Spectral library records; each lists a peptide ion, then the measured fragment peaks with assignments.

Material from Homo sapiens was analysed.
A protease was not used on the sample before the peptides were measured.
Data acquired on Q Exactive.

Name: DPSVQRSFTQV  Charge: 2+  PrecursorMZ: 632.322
#1 120.08 -- 44
#2 129.10 -- 49
#3 132.10 -- 76
#4 141.10 -- 49
#5 183.11 -- 55
#6 185.09 -- 314 (a2)
#7 195.08 -- 53 (b2-H2O)
#8 203.14 -- 70
#9 213.09 -- 155 (b2)
#10 228.13 -- 219 (y2-H2O)
#11 230.11 -- 168 (int. TQ)
#12 246.14 -- 104 (y2)
#13 282.11 -- 429 (b3-H2O)
#14 300.12 -- 260 (b3)
#15 330.17 -- 58 (y3-NH3)
#16 363.16 -- 59
#17 381.18 -- 189 (b4-H2O)
#18 443.23 -- 56
#19 445.23 -- 57
#20 457.23 -- 211
#21 509.26 -- 48
#22 516.27 -- 50
#23 568.32 -- 45 (int. PSVQR)
#24 602.31 -- 57
#25 620.32 -- 44
#26 683.35 -- 49 (b6)
#27 720.37 -- 47 (y6-NH3)
#28 737.39 -- 190 (y6)
#29 748.37 -- 114
#30 749.36 -- 47
#31 770.38 -- 109 (b7)
#32 774.42 -- 71
#33 783.38 -- 71
#34 788.40 -- 87
#35 802.42 -- 199
#36 806.41 -- 59
#37 847.43 -- 102 (y7-H2O)
#38 848.43 -- 285 (y7-NH3)
#39 859.44 -- 53
#40 863.45 -- 46
#41 865.45 -- 999 (y7)
#42 875.47 -- 70
#43 885.45 -- 138
#44 889.45 -- 128 (a8)
#45 903.46 -- 103
#46 917.45 -- 372 (b8)
#47 934.47 -- 65
#48 947.49 -- 91 (y8-NH3)
#49 964.52 -- 392 (y8)
#50 972.49 -- 101
#51 973.47 -- 81
#52 990.49 -- 80
#53 1000.48 -- 464 (b9-H2O)
#54 1018.50 -- 627 (b9)
#55 1031.53 -- 52
#56 1034.52 -- 71 (y9-NH3)
#57 1051.55 -- 689 (y9)
#58 1128.56 -- 145 (b10-H2O)
#59 1131.59 -- 83 (y10-NH3)
#60 1134.45 -- 129
#61 1146.55 -- 271 (b10)
#62 1148.61 -- 85 (y10)
#63 1522.72 -- 196
#64 1593.76 -- 171
Match confidence: almost certain, 99%

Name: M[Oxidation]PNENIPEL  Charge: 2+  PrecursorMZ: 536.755
#1 120.08 -- 87
#2 132.10 -- 180 (y1)
#3 136.08 -- 123
#4 165.05 -- 75
#5 166.09 -- 27
#6 181.10 -- 37 (b2-CH4SO)
#7 182.08 -- 264
#8 193.10 -- 147
#9 197.13 -- 24
#10 199.11 -- 296 (int. PE-CO)
#11 227.10 -- 642 (int. PE)
#12 239.10 -- 232
#13 243.13 -- 205 (y2-H2O)
#14 244.09 -- 35 (int. NE)
#15 245.09 -- 88 (b2)
#16 261.15 -- 55 (y2)
#17 299.06 -- 50
#18 302.15 -- 38
#19 340.19 -- 164 (y3-H2O)
#20 341.13 -- 74
#21 358.14 -- 36 (int. NEN)
#22 358.20 -- 739 (y3)
#23 379.13 -- 26
#24 397.15 -- 39
#25 415.17 -- 54
#26 433.18 -- 45
#27 449.19 -- 32
#28 455.19 -- 80 (int. PNEN)
#29 470.17 -- 27 (b4-H2O)
#30 471.22 -- 60 (int. NENI)
#31 488.18 -- 87 (b4)
#32 493.17 -- 51
#33 521.20 -- 32
#34 540.28 -- 23
#35 548.25 -- 31
#36 551.25 -- 31
#37 557.20 -- 24
#38 568.27 -- 64 (int. PNENI)
#39 574.23 -- 26 (a5)
#40 578.26 -- 30
#41 584.21 -- 98 (b5-H2O)
#42 585.20 -- 75 (b5-NH3)
#43 587.25 -- 117
#44 602.22 -- 642 (b5)
#45 605.29 -- 24
#46 606.28 -- 61
#47 623.32 -- 185
#48 633.30 -- 22
#49 634.29 -- 114
#50 651.31 -- 355 (b6-CH4SO)
#51 669.30 -- 51
#52 670.29 -- 109
#53 677.33 -- 24
#54 681.27 -- 24
#55 687.31 -- 287 (a6)
#56 697.30 -- 111 (b6-H2O)
#57 698.28 -- 226 (b6-NH3)
#58 715.31 -- 999 (b6)
#59 717.27 -- 58
#60 734.32 -- 144
#61 815.38 -- 26
#62 877.41 -- 44 (b8-CH4SO)
#63 941.41 -- 72 (b8)
#64 1069.44 -- 23
Match confidence: almost certain, 99%